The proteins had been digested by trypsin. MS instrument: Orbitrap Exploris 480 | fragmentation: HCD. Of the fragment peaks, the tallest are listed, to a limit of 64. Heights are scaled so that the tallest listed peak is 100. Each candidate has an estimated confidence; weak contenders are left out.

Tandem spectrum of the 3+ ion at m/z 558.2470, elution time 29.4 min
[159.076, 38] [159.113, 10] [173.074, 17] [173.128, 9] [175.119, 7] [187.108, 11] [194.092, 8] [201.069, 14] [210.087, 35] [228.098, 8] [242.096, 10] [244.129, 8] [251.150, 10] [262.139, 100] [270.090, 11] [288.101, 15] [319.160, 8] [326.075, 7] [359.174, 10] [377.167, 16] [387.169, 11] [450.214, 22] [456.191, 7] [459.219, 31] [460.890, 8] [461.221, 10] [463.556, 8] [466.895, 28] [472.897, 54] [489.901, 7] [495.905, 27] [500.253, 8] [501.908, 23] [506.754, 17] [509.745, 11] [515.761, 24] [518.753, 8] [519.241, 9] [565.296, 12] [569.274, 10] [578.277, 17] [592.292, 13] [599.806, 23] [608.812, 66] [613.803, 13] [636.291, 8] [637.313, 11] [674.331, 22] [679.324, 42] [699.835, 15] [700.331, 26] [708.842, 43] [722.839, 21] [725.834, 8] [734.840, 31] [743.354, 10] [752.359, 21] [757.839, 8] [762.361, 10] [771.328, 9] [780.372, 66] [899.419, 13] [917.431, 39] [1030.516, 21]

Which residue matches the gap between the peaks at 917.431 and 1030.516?
The gap equals 113.085 and corresponds to leucine or isoleucine (L/I), which has a residue mass of 113.084.

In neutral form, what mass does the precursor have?
Taking the proton mass 1.00728 off the m/z and then multiplying by 3 gives 1671.719 Da.

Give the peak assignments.
mz,ion
262.14,y2
377.17,y3
592.29,y5
679.32,y6
780.37,y7
917.43,y8
459.22,y8++
1030.52,y9
515.76,y9++
565.30,y10++
608.81,y11++
674.33,y12++
159.08,b2
326.08,b3
244.13,y2-H2O
762.36,y7-H2O
899.42,y8-H2O
450.21,y8-H2O++
506.75,y9-H2O++
708.84,y13-H3PO4++
752.36,y14-H3PO4++
228.10,b3-H3PO4
159.11,SV-CO internal
187.11,SV internal
251.15,LH internal

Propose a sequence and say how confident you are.
ASS(ph)MSVLHTSSKDDK
Match probability: 95%

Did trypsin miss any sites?
1, on the C-terminal side of K12.

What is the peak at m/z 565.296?
The identity of the m/z 565.296 peak is y10++: the last 10 residues (VLHTSSKDDK), charge 2+.

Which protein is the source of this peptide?
Isoform 4 of Kinesin light chain (P46825-4, Doryteuthis pealeii), residues 615 to 629.